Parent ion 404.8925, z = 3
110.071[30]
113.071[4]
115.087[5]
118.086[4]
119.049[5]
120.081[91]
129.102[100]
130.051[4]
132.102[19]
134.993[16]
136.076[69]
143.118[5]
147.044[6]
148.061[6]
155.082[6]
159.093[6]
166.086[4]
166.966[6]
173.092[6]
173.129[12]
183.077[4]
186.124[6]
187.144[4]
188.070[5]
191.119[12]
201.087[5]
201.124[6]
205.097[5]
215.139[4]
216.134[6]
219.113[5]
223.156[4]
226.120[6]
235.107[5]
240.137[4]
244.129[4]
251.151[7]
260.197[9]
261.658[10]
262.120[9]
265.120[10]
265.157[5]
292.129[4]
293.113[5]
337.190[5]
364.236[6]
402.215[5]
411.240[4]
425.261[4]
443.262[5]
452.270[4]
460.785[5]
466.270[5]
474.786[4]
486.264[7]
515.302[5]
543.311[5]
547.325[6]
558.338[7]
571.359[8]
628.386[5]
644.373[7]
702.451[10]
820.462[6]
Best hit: YEAFSKNLKL
Probability: 0.99
Mods: none | Monoisotopic mass: 1211.6550 Da | Mass error: +0.5 ppm | Backbone bonds with an ion: 6 of 9 | Species: Homo sapiens | Precursor neutral mass: 1211.656 Da | Residues whose order the peaks leave open: Y1-E2, S5-N7
Explained peaks: 132.102 y1; 260.197 y2; 187.144 y3^2; 702.451 y6; 425.261 y7^2; 460.785 y8^2; 293.113 b2; 452.270 y8-NH3^2; 265.120 a2; 443.262 int SKNL; 120.081 immonium F; 136.076 immonium Y

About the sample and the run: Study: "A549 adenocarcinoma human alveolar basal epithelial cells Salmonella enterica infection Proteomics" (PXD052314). Species listed for the study: Escherichia coli and Homo sapiens. Digestion enzyme: none used. Fragmentation was carried out by HCD, with Orbitrap Exploris 480 as the instrument.